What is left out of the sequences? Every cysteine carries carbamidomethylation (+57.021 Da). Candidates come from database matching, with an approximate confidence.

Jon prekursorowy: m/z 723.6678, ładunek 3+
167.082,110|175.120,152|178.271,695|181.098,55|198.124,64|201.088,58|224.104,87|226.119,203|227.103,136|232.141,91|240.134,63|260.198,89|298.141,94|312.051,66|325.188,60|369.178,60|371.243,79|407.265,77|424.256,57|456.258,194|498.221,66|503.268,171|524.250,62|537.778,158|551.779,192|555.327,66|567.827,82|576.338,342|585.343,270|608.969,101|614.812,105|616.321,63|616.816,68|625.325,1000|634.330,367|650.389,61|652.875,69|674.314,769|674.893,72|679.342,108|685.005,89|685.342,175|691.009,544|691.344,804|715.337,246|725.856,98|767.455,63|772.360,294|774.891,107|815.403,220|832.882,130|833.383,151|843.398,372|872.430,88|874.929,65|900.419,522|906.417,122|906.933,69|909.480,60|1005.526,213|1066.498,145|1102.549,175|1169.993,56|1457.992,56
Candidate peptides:
  RLADSGDGAGPS(+79.97)PEEKDFLK (prob. 99%)
Modifications: phosphorylation on S12
Elemental formula: C89H142N25O36P
Matched intensity: 43%
Bonds covered: 9 of 19
Neutral mass: 2167.982 Da
Fragment assignments:
691.344: precursor-98^3+ iso1
691.009: precursor-98^3+
900.419: b(10)
843.398: b(9)
772.360: b(8)
715.337: b(7)
815.403: a(9)
1005.526: y(8)
226.119: AGP internal
456.258: b(4)
503.268: y(8)^2+
537.778: y(9)-98^2+
833.383: b(17)-98^2+ iso1
1066.498: b(12)-98
832.882: b(17)-98^2+
906.417: b(18)-98^2+
614.812: y(11)-98^2+
260.198: y(2)
872.430: a(10)
407.265: y(3)
906.933: b(18)-98^2+ iso1
650.389: y(5)

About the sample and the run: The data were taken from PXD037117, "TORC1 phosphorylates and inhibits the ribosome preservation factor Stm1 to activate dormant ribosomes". The study covers Saccharomyces cerevisiae and Homo sapiens. Experimental condition: extract: phosphopeptides (Fe(III)-IMAC enrichment). The measurements were made on Orbitrap Fusion Lumos.